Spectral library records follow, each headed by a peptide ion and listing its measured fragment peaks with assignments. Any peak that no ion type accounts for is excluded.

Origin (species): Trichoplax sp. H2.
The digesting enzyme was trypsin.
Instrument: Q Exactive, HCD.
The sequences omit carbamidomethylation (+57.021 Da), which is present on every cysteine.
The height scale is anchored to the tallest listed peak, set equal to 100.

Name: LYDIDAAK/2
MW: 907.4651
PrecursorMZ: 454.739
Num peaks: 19
84.081 7 imm(K-NH3)
86.097 100 imm(L/I)
129.102 10 y1-H2O
130.086 3 y1-NH3
136.075 57 imm(Y)
147.112 8 y1
200.139 5 y2-H2O
201.123 4 y2-NH3
218.149 6 y2
229.117 2 internal DI
249.159 35 a2
277.154 2 b2
289.186 8 y3
344.143 5 internal DID
404.215 5 y4
415.179 5 internal DIDA
517.298 7 y5
632.324 15 y6
795.386 2 y7
Posterior probability: 99%